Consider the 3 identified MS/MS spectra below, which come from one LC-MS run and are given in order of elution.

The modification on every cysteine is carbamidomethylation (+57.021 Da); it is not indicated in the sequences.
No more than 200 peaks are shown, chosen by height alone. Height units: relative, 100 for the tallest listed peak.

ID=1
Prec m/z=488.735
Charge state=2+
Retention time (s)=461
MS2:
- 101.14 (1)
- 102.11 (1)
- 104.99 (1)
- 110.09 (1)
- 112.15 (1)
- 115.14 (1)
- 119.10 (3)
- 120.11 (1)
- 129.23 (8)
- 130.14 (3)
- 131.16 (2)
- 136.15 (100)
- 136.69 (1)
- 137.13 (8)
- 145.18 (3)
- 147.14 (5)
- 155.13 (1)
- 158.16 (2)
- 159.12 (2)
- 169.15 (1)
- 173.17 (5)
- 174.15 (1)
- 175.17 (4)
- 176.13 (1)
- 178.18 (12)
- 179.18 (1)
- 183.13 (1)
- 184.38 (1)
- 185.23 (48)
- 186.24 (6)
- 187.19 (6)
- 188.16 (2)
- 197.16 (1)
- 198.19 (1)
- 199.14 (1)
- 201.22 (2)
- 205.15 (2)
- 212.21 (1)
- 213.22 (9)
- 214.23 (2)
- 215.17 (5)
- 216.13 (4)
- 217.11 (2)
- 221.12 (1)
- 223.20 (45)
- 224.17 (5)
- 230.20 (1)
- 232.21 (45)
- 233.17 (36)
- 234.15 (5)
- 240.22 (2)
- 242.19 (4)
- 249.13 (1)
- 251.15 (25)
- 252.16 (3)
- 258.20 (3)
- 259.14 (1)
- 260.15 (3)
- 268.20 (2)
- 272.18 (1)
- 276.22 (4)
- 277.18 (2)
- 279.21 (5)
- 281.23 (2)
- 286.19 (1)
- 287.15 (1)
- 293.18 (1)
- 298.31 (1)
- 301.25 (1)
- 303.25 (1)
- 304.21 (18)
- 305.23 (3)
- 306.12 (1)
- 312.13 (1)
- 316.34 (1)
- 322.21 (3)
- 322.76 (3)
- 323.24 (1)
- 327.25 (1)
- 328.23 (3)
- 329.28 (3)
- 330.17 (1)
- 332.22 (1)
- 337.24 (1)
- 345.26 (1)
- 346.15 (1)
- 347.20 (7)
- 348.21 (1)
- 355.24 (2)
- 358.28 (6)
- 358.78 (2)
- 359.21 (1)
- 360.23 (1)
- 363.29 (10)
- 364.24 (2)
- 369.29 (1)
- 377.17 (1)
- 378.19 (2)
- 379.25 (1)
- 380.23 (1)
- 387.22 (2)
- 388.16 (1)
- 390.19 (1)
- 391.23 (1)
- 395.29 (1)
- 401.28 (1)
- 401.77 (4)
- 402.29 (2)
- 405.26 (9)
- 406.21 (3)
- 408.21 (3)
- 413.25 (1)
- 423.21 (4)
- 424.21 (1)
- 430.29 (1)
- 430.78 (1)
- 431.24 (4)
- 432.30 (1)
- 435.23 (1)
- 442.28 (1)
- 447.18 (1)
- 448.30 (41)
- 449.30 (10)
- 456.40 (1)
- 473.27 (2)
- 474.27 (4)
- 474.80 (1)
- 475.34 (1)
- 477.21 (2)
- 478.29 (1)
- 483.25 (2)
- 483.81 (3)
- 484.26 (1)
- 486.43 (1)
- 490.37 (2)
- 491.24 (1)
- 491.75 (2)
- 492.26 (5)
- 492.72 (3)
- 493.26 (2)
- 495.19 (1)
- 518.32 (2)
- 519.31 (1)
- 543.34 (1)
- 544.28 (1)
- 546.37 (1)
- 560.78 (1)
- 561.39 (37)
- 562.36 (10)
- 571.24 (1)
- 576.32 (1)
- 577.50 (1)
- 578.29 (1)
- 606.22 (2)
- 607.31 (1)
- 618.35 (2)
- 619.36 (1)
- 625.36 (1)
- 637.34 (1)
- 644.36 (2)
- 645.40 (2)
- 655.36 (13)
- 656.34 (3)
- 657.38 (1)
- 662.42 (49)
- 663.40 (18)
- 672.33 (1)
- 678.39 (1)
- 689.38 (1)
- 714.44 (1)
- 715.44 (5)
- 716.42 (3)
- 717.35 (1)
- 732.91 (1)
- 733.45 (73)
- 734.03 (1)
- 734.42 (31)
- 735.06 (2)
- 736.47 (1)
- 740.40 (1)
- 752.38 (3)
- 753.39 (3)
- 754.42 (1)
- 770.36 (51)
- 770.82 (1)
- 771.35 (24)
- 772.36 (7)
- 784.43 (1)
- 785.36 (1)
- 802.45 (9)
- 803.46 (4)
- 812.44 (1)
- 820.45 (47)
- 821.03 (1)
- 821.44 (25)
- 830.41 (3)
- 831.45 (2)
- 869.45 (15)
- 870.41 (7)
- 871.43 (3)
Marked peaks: y1-H2O+ at 129.23, y1+ at 147.14, b2+ at 185.23, b4+ at 474.27, a7+ at 802.45, b7+ at 830.41, b7+ isotope at 831.45
Candidate: ALECPVCK
ID confidence: 0.90

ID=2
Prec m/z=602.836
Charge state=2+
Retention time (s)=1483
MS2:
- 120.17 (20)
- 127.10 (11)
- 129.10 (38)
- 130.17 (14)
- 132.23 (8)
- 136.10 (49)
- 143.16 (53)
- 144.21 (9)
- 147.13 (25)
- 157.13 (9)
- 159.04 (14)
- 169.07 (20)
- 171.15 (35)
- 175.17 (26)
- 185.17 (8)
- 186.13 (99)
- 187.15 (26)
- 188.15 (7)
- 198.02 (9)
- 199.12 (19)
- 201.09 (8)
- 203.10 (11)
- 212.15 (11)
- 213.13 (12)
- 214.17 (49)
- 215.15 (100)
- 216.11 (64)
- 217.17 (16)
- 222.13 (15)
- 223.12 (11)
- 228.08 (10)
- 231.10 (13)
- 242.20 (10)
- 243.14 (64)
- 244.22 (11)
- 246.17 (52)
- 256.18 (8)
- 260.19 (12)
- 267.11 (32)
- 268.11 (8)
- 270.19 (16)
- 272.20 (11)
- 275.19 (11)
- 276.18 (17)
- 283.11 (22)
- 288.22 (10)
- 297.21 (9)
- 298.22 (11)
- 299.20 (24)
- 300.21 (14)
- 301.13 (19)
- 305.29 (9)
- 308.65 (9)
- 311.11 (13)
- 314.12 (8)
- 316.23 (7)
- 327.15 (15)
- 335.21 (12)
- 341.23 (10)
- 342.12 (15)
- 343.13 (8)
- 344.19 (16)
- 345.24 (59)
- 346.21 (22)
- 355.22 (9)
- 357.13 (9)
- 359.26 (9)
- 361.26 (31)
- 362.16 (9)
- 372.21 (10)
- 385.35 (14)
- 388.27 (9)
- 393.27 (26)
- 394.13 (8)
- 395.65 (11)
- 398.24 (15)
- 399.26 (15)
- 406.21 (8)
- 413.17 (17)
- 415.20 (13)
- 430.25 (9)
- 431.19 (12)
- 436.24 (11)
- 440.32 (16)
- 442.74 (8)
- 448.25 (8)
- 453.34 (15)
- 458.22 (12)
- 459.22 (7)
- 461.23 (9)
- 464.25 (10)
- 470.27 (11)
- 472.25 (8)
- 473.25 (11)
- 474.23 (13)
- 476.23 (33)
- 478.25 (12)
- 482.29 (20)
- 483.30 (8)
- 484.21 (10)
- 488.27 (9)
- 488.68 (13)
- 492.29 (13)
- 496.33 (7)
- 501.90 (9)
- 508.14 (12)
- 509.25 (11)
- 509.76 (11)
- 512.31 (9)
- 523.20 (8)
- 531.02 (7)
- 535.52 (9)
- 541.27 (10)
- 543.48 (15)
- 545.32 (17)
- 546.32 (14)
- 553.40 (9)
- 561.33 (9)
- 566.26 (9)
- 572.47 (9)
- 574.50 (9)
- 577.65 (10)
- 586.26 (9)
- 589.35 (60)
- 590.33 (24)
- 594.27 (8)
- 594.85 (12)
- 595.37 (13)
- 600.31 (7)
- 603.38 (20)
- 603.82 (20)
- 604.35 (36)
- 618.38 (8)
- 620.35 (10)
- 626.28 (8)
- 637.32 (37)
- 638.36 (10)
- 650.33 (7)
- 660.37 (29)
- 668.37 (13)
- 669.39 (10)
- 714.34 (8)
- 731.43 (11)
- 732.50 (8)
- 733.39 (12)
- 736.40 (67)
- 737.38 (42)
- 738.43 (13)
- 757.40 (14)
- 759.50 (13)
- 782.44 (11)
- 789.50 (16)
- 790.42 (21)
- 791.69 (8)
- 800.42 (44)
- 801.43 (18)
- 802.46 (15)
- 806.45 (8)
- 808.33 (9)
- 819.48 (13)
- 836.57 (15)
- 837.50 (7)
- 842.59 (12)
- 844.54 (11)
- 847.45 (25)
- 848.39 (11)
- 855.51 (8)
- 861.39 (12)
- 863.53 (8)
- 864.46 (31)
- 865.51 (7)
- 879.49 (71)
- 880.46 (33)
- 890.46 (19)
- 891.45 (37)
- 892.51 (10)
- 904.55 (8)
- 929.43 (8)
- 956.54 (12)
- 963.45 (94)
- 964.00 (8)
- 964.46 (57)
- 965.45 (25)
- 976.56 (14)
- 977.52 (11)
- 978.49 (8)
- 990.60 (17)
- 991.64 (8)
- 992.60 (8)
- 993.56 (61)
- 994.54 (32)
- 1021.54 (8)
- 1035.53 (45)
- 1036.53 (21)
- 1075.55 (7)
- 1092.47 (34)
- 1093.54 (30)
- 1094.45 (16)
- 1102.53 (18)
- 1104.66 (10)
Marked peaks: y1-H2O+ at 129.10, y1+ at 147.13, b2-H2O+ at 198.02, b2-NH3+ at 199.12, b3-H2O+ at 297.21, b3-NH3+ at 298.22, y3+ at 345.24, b4-H2O+ at 398.24, b4-NH3+ at 399.26, y4+ at 458.22, y5+ at 545.32, b6+ at 660.37, y7+ at 789.50, y8+ at 890.46, a9+ at 929.43
Candidate: TNVTMISIPTK
ID confidence: 0.90

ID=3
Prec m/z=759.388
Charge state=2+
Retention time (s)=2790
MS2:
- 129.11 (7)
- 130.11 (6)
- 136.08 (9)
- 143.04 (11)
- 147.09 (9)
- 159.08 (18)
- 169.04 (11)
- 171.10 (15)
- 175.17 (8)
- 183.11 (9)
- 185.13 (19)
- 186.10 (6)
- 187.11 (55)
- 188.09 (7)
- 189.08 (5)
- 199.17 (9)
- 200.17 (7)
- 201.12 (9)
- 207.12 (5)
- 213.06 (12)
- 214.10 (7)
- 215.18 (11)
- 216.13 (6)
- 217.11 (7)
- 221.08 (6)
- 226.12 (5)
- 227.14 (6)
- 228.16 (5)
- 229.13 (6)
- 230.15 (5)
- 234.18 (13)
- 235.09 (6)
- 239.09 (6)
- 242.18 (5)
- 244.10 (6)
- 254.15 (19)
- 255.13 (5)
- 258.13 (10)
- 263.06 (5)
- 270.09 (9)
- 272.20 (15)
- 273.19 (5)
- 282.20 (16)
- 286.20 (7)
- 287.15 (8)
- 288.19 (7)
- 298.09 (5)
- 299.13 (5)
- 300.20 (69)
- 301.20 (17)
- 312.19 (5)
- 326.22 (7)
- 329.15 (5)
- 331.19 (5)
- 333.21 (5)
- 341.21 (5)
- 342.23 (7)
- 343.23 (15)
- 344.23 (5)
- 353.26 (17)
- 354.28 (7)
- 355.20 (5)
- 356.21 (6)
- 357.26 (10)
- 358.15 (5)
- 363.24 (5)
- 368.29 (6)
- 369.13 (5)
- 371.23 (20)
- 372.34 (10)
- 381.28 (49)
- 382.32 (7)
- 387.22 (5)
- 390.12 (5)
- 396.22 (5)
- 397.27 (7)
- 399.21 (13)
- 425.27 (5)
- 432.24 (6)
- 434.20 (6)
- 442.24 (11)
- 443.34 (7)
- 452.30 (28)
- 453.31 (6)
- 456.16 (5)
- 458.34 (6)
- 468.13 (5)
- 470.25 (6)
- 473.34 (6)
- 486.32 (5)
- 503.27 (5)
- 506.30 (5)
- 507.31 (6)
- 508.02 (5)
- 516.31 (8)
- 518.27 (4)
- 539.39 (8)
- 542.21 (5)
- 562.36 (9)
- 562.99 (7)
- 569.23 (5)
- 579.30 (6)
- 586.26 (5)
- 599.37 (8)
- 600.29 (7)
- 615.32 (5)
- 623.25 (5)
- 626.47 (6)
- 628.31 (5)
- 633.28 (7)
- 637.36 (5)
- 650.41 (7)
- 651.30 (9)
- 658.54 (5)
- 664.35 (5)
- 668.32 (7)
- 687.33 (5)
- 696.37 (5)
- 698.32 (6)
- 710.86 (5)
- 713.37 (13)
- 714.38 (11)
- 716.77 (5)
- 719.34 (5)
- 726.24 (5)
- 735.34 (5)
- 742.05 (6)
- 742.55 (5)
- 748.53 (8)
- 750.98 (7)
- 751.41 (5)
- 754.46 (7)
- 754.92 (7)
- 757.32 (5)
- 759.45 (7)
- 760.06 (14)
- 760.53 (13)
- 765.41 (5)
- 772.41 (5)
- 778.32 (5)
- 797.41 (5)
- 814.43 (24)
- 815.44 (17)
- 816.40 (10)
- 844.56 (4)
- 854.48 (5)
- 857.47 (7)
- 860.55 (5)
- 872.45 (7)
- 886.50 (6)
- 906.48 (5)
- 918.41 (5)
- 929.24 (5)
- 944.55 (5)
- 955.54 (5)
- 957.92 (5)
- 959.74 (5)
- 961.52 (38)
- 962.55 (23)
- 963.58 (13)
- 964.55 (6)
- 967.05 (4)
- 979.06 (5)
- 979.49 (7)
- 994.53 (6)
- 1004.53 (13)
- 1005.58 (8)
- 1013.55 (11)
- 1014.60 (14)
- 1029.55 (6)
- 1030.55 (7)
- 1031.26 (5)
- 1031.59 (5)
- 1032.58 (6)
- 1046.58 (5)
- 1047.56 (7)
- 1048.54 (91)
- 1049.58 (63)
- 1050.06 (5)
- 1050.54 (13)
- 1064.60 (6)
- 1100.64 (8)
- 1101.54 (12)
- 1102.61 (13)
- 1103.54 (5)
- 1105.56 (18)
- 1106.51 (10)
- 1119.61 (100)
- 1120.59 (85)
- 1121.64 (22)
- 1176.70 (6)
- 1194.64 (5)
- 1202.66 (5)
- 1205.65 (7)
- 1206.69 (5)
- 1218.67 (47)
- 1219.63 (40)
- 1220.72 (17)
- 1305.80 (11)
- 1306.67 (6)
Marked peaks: y1-H2O+ at 129.11, y1+ at 147.09, a2+ at 159.08, b2-H2O+ at 169.04, b2+ at 187.11, y2+ at 234.18, a3+ at 272.20, b3-H2O+ at 282.20, b3+ at 300.20, y3-H2O+ at 363.24, a4+ at 371.23, y3+ at 381.28, y3+ isotope at 382.32, b4+ at 399.21, a5+ at 442.24, y4+ or b5-H2O+ at 452.30, b5+ at 470.25, b6-H2O+ at 539.39, y5+ at 599.37, y6-NH3+ at 696.37, y6+ at 713.37, y7-NH3+ at 797.41, y7+ at 814.43, y8+ at 961.52, y8+ isotope at 962.55, y9-H2O+ at 1030.55, y9+ at 1048.54, y9+ isotope at 1049.58, y10-H2O+ at 1101.54, y10+ at 1119.61, y10+ isotope at 1120.59, y11+ at 1218.67, y11+ isotope at 1219.63
Candidate: EGIVASFTNFAFSK
ID confidence: 0.99

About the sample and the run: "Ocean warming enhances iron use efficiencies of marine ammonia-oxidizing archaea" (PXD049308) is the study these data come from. The sample under study is from Nitrosopumilus maritimus SCM1. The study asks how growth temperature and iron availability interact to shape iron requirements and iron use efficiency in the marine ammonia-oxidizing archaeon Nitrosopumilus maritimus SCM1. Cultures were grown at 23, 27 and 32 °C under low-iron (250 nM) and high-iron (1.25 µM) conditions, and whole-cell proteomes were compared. Conditions of this sample: strain: SCM1; material: whole cells; medium: trace metal clean medium with 1 mM ammonia. The proteins had been digested by trypsin. Mass spectrometer: Orbitrap Fusion. Low-resolution MS/MS; allow 0.5 m/z on fragment masses.